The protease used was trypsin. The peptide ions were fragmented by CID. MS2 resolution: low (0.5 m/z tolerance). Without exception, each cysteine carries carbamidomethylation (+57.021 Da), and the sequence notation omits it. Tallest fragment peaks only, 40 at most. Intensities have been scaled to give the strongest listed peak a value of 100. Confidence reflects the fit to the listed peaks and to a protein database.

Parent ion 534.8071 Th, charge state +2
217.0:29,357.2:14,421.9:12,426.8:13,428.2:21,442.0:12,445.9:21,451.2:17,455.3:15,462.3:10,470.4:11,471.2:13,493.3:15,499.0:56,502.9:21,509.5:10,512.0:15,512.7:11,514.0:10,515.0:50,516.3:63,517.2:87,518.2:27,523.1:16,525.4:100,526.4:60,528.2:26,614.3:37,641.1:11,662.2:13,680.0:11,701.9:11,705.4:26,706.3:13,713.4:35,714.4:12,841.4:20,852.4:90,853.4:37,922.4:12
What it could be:
1. AGVQVADAPIK	0.99
Calculated mass: 1067.5975 Da
Mass error: +2.0 ppm
Explained intensity: 26%
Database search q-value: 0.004
Identified fragments:
- 357.2: y3
- 428.2: y4
- 614.3: y6
- 713.4: y7
- 841.4: y8
- 455.3: b5
- 641.1: b7
- 922.4: b10
- 525.4: prec-H2O(2+)
- 714.4: y7 isotope